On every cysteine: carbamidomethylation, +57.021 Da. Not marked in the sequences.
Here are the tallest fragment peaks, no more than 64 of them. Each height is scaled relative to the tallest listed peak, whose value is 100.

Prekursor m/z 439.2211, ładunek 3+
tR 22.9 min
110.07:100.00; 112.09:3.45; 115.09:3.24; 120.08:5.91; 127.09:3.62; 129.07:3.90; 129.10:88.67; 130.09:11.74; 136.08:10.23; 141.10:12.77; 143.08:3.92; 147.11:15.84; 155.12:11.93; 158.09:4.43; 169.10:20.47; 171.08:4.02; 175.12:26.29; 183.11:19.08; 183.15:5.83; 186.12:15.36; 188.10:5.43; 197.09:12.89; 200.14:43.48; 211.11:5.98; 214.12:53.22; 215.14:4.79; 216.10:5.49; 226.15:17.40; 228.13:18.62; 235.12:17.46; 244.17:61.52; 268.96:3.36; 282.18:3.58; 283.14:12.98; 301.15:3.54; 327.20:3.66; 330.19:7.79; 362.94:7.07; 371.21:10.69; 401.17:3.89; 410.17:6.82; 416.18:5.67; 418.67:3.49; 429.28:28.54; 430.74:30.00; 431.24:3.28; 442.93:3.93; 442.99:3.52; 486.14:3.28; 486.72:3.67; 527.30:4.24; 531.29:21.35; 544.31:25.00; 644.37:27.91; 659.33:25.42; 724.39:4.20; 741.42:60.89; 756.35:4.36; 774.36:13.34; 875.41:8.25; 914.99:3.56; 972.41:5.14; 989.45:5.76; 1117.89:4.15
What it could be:
1. VNINTDDN(deam)GKPK, probability 0.99
Modifications: deamidation on N8 | Formula: C54H90N16O22 | Monoisotopic mass: 1314.6416 Da | Precursor mass error: -0.1 ppm | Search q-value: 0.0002 | Protein match: Signal peptidase I (HMPREF9195_00107, A0AA87NSA9) | Position in protein: 255-266 | Precursor neutral mass: 1314.641 Da
Fragment ions:
- y1, 147.11
- y2, 244.17
- y4, 429.28
- y4(2+), 215.14
- y5, 544.31
- y6, 659.33
- y7, 774.36
- y8, 875.41
- y9, 989.45
- b2, 214.12
- b3, 327.20
- y1-H2O, 129.10
- y1-NH3, 130.09
- y2-H2O, 226.15
- y7-H2O, 756.35
- y9-NH3, 972.41
- y9-NH3(2+), 486.72
- b2-NH3, 197.09
- a2, 186.12
- internal-N(deam)GK, 301.15
- internal-DN(deam)GK, 416.18

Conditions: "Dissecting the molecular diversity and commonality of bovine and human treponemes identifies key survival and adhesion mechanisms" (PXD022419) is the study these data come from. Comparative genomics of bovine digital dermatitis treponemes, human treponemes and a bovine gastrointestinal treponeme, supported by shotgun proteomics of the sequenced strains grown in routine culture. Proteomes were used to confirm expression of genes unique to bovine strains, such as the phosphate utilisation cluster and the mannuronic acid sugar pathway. Conditions of this sample: material: cell pellet. Protease: trypsin. The spectra were recorded on Q Exactive.